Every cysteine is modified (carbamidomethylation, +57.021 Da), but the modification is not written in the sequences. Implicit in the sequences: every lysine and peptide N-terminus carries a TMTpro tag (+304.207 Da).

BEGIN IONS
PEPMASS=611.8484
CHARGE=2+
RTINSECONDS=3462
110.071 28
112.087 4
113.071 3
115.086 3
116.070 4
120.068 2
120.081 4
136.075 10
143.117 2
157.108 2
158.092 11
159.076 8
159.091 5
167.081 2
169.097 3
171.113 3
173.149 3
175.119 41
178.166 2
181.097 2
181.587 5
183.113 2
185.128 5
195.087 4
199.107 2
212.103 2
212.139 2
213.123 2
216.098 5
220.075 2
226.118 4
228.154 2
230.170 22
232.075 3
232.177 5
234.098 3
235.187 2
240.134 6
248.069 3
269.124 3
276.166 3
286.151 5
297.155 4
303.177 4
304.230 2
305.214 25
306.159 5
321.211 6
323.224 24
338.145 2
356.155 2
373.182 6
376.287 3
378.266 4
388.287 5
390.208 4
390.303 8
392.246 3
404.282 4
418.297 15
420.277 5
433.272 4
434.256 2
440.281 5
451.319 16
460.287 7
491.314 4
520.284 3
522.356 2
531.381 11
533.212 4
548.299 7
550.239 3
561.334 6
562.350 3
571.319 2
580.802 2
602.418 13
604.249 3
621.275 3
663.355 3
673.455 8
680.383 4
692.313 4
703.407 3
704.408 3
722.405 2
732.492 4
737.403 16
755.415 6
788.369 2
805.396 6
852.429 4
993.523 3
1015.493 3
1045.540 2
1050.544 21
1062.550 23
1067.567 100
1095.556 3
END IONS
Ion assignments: 175.119: y1, 305.214: cleaved tag, 418.297: b1, 602.418: b3, 531.381: b2, 158.092: y1-NH3, 673.455: b4, 390.303: a1, 805.396: y7, 373.182: y3-NH3, 286.151: y2-NH3, 390.208: y3, 533.212: y4-NH3, 692.313: y6, 112.087: imm. R-NH3, 303.177: y2, 621.275: y5, 604.249: y5-NH3, 550.239: y4, 338.145: y6-NH3++, 157.108: y1-H2O, 788.369: y7-NH3
Match: LLAACSQR
Confidence: high
Molecular formula: C45[13C]7H92N14[15N]2O15S | Bond coverage: 7 of 7 | Protein match: Rhotekin (Rtkn, Q8C6B2) | Location: 58-65 | Protein's organism: Mus musculus | Observed mass: 1221.682 Da

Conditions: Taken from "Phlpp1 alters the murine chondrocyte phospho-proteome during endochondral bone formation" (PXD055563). The specimen is from Mus musculus. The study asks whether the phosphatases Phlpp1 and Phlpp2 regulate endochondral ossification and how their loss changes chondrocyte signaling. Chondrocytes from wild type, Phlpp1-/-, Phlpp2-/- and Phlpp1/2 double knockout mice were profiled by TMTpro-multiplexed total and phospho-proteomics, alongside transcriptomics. Experimental condition: material: chondrocytes; extract: total protein (unenriched); fraction: 01. Proteolysis: trypsin. Source instrument: Orbitrap Fusion Lumos.